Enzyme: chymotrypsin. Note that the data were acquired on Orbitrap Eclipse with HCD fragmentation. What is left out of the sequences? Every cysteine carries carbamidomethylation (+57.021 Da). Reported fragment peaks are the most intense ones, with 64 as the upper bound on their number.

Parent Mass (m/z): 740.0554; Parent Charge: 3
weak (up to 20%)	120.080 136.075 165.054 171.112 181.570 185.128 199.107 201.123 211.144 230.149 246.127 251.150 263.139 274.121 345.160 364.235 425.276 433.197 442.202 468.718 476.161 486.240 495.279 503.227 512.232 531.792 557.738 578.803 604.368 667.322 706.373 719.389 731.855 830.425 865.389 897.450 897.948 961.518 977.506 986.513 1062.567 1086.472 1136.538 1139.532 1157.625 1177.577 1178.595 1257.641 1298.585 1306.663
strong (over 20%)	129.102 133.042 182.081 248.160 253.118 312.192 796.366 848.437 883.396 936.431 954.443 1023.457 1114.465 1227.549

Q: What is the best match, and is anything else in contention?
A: TPIIKDIMEDTIEDKLDTK [almost certain, 99%]

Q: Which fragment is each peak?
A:
- y1-H2O+, 129.10
- a2+, 171.11
- b2+, 199.11
- y2-H2O+, 230.15
- y2+, 248.16
- b3+, 312.19
- b4+, 425.28
- y9++, 531.79
- b10++, 578.80
- y5+, 604.37
- y18+++, 706.37
- y6+, 719.39
- y7-H2O+, 830.43
- y7+, 848.44
- y15++, 897.45
- y15++ 13C, 897.95
- y8+, 961.52
- b17-NH3++, 977.51
- y9+, 1062.57
- y10+, 1177.58
- b11+, 1257.64